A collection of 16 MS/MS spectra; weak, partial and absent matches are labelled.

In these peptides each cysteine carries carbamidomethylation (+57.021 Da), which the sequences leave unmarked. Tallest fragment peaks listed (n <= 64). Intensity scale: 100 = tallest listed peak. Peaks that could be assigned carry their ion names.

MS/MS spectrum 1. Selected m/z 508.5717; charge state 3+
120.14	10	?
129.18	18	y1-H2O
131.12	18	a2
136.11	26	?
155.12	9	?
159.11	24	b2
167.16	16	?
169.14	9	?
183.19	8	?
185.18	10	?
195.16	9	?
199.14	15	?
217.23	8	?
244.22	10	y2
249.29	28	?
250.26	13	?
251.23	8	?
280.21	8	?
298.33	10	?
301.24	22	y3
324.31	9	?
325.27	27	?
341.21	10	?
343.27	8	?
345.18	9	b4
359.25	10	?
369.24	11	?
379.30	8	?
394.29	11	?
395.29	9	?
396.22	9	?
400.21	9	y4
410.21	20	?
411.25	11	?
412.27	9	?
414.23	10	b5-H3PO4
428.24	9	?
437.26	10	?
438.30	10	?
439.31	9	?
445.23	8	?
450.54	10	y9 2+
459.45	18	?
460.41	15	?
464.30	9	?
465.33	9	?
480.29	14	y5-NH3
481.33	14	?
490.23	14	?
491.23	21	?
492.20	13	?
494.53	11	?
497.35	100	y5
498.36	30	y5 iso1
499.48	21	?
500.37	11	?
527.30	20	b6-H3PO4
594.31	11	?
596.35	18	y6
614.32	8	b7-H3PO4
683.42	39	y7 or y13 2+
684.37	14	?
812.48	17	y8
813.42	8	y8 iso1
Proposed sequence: SAADS[+79.9663]ISESVPVGPK (medium, 70%); else SAADSIS[+79.9663]ESVPVGPK (very low, 25%)
Localization is not certain.
Measured neutral mass: 1522.693 Da

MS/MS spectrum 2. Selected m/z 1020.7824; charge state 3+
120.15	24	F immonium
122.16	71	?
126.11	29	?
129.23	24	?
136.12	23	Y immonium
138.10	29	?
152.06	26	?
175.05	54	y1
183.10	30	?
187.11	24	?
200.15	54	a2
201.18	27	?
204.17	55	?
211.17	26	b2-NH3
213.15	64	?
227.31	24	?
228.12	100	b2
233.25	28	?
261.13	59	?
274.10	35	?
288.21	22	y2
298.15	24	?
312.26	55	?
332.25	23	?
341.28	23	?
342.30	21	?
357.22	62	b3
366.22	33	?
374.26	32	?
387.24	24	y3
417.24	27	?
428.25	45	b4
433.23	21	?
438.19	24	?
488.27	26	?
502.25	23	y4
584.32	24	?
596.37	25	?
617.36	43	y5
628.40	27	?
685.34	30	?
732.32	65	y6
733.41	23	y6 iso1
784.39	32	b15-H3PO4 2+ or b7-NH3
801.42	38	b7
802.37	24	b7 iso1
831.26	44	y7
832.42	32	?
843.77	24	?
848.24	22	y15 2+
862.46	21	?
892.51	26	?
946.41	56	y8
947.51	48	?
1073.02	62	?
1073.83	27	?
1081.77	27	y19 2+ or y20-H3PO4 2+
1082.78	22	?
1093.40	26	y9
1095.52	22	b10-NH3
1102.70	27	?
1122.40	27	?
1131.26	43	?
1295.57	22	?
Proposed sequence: NLEAPYIPDVSS[+79.9663]PSDTSNFDVDDDVLR (low, 40%); else NLEAPYIPDVSSPSDTS[+79.9663]NFDVDDDVLR (very low, 25%); else NLEAPYIPDVS[+79.9663]SPSDTSNFDVDDDVLR (very low, 15%); else NLEAPYIPDVSSPSDT[+79.9663]SNFDVDDDVLR (very low, 10%)
Localization is not certain.
Measured neutral mass: 3059.325 Da

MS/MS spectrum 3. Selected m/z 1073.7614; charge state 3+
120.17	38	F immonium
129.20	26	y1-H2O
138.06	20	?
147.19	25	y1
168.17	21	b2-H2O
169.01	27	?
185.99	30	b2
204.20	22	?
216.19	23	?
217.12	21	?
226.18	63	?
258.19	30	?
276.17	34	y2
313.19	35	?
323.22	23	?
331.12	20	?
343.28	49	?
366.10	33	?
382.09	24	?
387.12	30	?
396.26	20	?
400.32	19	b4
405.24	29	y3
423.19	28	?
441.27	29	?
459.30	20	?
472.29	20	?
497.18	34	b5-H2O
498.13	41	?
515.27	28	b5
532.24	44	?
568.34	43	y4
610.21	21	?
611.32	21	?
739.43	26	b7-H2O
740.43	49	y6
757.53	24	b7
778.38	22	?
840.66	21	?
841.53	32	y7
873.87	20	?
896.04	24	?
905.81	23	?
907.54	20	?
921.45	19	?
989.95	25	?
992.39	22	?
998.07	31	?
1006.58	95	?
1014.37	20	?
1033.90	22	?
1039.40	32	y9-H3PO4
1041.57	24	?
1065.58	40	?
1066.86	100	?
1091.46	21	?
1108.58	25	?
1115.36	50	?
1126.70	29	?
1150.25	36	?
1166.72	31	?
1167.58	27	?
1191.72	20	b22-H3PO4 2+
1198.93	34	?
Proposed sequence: QGVDDIEKFEDEGAGFEESS[+79.9663]ETGDYEEK (low, 60%); else QGVDDIEKFEDEGAGFEES[+79.9663]SETGDYEEK (very low, 20%); else QGVDDIEKFEDEGAGFEESSET[+79.9663]GDYEEK (very low, 20%)
Localization is not certain.
Measured neutral mass: 3218.262 Da

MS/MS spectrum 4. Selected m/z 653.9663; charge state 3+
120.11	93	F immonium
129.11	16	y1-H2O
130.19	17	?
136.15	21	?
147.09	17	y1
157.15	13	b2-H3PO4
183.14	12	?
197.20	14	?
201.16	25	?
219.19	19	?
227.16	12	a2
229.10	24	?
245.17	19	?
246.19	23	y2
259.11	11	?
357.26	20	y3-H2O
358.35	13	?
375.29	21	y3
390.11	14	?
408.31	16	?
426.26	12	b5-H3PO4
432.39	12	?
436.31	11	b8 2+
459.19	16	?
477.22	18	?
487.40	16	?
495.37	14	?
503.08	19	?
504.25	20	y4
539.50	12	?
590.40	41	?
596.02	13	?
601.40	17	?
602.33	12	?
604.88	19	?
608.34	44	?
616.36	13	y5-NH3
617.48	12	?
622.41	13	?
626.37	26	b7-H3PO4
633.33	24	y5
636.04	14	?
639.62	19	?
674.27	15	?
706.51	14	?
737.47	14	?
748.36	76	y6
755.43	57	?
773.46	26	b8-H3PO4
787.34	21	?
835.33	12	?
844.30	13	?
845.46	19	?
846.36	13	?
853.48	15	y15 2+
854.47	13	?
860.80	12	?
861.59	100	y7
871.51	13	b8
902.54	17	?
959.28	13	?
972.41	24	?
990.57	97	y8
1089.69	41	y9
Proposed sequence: SS[+79.9663]PATSLFVELDEEEVK (medium, 65%); else S[+79.9663]SPATSLFVELDEEEVK (very low, 20%); else SSPATS[+79.9663]LFVELDEEEVK (very low, 5%); else SSPAT[+79.9663]SLFVELDEEEVK (very low, 5%)
Localization is not certain.
Measured neutral mass: 1958.877 Da

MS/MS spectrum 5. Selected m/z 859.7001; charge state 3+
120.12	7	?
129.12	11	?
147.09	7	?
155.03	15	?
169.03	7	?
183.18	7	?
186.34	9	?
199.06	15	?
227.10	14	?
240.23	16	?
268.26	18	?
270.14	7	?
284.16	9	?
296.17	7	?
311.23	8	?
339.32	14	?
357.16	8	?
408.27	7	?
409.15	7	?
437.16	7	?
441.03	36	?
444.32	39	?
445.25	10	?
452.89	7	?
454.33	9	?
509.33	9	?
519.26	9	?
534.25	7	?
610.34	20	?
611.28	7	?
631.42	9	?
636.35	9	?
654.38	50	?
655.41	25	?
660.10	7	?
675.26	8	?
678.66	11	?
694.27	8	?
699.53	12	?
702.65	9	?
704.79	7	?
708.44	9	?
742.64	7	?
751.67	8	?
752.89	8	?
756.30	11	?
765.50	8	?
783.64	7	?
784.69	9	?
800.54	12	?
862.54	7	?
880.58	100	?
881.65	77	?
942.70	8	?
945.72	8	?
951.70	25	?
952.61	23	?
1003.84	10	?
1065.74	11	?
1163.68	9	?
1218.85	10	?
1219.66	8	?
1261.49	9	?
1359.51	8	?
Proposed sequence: unknown
Measured neutral mass: 2576.078 Da

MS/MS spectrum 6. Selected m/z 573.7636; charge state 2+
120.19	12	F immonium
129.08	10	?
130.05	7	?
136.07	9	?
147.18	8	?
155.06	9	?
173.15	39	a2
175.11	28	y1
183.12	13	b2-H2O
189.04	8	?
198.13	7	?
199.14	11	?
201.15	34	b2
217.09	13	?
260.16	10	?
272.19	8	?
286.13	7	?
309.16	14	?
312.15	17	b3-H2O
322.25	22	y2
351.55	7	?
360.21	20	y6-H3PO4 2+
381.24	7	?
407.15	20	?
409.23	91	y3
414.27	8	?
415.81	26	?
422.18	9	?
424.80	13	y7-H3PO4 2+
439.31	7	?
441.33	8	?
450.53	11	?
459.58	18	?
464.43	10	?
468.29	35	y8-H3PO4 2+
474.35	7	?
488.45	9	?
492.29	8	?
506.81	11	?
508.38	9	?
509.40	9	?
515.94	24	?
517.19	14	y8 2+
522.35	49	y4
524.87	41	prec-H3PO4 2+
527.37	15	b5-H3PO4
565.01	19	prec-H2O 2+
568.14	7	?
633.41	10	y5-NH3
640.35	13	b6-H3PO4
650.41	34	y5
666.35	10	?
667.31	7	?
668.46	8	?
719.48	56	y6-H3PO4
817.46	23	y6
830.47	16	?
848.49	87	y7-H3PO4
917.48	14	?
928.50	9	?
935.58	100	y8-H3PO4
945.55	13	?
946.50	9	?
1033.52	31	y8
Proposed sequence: LSES[+79.9663]QLSFR (high, 99%)
Theoretical neutral mass: 1145.5118 Da; Measured neutral mass: 1145.513 Da

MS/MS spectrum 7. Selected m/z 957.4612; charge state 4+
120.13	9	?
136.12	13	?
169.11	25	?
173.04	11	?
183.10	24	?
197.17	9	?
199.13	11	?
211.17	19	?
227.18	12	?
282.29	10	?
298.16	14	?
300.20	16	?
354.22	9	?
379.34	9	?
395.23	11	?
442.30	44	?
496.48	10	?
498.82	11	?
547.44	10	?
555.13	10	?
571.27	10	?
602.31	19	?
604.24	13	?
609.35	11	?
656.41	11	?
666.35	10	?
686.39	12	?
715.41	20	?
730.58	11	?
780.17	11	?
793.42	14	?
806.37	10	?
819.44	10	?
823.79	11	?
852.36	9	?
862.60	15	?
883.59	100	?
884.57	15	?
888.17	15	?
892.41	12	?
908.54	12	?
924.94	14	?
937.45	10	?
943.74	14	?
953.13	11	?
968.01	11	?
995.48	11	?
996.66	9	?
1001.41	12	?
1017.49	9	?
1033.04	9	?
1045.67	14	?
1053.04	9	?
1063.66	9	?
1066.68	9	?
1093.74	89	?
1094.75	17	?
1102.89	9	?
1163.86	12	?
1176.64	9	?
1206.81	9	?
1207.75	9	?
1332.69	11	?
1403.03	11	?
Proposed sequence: none found
Measured neutral mass: 3825.816 Da

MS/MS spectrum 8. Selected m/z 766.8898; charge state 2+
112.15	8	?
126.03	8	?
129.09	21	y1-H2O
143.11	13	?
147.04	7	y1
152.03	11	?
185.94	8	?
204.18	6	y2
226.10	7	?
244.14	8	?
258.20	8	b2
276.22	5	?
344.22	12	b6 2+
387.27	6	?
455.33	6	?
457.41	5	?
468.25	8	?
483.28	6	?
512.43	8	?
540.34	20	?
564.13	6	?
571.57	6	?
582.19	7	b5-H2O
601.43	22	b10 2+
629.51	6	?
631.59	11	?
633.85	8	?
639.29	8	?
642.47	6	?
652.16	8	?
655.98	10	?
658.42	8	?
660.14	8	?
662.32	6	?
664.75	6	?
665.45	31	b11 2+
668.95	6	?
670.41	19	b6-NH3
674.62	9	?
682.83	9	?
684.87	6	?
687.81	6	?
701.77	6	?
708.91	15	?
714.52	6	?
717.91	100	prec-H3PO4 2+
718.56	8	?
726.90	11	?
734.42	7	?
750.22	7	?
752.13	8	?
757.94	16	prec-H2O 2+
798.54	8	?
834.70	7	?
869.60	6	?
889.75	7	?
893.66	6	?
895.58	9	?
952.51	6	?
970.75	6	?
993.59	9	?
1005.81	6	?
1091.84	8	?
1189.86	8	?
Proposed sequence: KETQLSAS[+79.9663]YIKGK (medium, 65%); else KETQLS[+79.9663]ASYIKGK (very low, 15%); else KET[+79.9663]QLSASYIKGK (very low, 10%); else KETQLSASY[+79.9663]IKGK (very low, 10%)
Localization is not certain.
Measured neutral mass: 1531.765 Da

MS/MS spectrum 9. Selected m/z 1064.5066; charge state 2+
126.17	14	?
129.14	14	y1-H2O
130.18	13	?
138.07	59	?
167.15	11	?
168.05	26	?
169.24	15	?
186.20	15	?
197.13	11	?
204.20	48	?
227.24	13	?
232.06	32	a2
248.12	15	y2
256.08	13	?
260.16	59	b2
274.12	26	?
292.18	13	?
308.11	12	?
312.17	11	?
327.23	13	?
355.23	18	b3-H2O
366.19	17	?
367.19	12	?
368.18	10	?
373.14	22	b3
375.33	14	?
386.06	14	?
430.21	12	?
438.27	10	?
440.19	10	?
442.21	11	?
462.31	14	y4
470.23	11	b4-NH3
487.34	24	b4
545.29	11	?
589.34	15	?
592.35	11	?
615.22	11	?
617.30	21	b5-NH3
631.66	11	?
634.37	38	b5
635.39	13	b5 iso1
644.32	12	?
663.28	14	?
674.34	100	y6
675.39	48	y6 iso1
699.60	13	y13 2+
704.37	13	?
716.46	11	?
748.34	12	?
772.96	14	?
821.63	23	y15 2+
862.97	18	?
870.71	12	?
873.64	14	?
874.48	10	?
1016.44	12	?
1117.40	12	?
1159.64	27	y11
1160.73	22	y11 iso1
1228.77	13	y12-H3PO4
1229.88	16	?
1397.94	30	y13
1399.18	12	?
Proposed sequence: CVLNFPAS[+79.9663]PTSSIPDTLTK (fairly high, 95%)
Theoretical neutral mass: 2126.9959 Da; Measured neutral mass: 2126.999 Da

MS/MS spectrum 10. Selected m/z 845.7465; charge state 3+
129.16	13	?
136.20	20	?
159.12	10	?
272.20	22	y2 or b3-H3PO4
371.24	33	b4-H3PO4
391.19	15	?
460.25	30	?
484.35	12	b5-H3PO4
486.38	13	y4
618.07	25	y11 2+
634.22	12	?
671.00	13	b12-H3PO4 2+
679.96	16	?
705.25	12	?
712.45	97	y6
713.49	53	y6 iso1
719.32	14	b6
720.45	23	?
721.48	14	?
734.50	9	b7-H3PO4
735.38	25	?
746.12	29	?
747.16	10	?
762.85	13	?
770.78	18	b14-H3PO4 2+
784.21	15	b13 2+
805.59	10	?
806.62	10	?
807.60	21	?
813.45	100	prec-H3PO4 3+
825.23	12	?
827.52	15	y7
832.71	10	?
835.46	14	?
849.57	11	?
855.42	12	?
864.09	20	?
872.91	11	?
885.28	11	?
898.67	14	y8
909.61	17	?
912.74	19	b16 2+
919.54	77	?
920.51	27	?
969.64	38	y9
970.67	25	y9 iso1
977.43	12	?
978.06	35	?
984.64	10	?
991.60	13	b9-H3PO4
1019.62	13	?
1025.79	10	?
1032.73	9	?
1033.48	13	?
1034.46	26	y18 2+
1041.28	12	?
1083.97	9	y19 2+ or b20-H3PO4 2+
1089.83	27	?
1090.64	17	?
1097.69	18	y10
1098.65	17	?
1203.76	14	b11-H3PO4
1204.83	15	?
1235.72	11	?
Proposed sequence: S[+79.9663]DSVIHLQEIVHQAADPETLPR (medium, 65%); else SDS[+79.9663]VIHLQEIVHQAADPETLPR (very low, 35%)
Localization is not certain.
Measured neutral mass: 2534.218 Da

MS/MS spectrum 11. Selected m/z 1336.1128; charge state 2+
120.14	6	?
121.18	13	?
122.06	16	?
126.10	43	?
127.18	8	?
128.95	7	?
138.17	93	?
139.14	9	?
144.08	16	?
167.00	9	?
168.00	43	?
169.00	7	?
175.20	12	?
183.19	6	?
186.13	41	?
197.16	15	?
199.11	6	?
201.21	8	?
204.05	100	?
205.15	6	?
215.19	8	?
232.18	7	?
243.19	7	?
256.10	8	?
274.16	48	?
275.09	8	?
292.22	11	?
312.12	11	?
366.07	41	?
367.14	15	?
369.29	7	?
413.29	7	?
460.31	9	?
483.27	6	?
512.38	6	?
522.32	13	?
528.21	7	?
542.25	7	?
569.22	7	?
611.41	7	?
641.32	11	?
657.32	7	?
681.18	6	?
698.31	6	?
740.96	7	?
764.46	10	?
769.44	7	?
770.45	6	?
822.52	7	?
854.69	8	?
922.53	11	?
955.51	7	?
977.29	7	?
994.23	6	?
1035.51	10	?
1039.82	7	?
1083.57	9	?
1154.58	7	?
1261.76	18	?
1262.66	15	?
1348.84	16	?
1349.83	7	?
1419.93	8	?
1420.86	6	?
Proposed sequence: no peptide assigned
Measured neutral mass: 2670.211 Da

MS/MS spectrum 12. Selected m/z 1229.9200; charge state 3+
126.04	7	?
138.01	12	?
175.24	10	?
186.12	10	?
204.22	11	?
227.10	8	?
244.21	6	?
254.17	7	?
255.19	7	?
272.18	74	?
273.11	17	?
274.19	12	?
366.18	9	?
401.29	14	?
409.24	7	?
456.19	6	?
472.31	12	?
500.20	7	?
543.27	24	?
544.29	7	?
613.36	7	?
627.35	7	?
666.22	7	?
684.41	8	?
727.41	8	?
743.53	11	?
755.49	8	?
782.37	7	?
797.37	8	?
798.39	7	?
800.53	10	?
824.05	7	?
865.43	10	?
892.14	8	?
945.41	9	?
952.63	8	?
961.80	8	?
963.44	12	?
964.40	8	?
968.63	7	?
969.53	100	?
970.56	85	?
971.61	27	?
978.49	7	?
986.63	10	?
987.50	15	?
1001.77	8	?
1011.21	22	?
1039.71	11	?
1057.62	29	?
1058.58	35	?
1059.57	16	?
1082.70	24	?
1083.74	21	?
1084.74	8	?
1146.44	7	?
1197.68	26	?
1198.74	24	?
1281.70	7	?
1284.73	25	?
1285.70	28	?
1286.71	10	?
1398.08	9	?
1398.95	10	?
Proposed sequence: unknown
Measured neutral mass: 3686.738 Da

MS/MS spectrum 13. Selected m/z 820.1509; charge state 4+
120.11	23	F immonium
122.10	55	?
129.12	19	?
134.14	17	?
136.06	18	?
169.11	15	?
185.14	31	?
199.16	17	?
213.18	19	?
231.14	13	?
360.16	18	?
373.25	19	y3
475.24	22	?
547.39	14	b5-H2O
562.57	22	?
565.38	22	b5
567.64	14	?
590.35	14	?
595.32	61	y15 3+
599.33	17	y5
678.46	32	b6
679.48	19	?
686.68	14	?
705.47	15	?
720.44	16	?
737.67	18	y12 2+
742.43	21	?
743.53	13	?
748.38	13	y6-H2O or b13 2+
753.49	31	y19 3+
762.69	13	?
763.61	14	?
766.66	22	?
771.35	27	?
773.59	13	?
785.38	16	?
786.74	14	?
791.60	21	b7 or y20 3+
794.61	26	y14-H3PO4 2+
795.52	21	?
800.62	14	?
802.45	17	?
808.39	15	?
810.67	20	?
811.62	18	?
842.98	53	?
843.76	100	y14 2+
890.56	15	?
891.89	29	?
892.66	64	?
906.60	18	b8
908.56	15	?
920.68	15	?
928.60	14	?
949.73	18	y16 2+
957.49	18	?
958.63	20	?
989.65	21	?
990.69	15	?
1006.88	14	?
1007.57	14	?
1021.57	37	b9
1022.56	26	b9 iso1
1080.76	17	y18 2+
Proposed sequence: INHTVILDDPFDDPPDLLIPDRS[+79.9663]PEPTR (high, 98%)
Theoretical neutral mass: 3276.5704 Da; Measured neutral mass: 3276.574 Da

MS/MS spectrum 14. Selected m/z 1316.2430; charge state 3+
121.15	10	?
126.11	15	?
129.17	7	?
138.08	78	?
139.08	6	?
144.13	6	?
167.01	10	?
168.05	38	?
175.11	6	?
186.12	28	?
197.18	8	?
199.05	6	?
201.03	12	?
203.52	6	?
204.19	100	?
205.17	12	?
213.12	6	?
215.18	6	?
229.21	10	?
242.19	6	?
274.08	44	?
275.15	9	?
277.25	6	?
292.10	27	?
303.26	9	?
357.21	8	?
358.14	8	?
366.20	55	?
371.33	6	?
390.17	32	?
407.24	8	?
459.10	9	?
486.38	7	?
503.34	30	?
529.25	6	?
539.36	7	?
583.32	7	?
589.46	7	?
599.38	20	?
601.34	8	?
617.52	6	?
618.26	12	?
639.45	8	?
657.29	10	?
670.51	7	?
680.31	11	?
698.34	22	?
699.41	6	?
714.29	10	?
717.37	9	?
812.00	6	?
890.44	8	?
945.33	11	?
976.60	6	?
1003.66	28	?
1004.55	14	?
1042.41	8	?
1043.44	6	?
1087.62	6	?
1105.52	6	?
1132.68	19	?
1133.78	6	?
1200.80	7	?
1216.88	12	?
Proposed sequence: no confident match
Measured neutral mass: 3945.707 Da

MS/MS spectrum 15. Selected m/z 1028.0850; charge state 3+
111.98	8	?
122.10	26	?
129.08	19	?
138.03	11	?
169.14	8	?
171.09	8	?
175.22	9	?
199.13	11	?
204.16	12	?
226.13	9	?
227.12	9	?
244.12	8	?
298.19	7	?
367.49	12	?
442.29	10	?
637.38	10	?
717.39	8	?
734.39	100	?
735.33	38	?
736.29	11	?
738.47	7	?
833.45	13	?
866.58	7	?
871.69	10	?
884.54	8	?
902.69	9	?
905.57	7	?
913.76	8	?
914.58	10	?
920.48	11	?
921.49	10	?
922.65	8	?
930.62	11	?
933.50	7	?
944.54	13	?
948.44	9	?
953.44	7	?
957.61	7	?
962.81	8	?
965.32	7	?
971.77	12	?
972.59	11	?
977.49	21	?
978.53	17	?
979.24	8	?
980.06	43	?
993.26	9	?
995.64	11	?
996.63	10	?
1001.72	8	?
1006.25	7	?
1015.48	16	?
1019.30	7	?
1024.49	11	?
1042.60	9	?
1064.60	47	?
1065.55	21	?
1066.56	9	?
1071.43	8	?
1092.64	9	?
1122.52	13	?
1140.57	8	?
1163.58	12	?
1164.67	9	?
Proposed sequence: unknown
Measured neutral mass: 3081.233 Da

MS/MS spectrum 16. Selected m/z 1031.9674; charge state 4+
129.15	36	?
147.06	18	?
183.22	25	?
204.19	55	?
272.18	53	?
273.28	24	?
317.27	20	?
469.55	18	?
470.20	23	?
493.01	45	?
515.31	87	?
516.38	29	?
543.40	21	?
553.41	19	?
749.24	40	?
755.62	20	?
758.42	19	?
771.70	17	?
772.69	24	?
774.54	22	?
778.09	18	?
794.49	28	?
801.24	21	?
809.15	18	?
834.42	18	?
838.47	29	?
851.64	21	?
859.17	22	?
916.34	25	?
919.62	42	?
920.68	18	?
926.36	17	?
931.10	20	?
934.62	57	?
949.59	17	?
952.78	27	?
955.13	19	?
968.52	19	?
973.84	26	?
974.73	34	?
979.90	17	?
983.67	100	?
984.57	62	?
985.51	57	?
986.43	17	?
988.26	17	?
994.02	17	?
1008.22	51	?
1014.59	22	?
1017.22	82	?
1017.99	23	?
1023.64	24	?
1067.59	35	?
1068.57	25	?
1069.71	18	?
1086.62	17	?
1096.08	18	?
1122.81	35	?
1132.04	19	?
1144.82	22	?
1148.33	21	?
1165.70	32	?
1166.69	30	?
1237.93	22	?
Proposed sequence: no confident match
Measured neutral mass: 4123.840 Da

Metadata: Sample organism: Homo sapiens. Instrument used: Orbitrap Fusion Lumos. Fragments were measured at unit resolution, so match them within 0.5 m/z.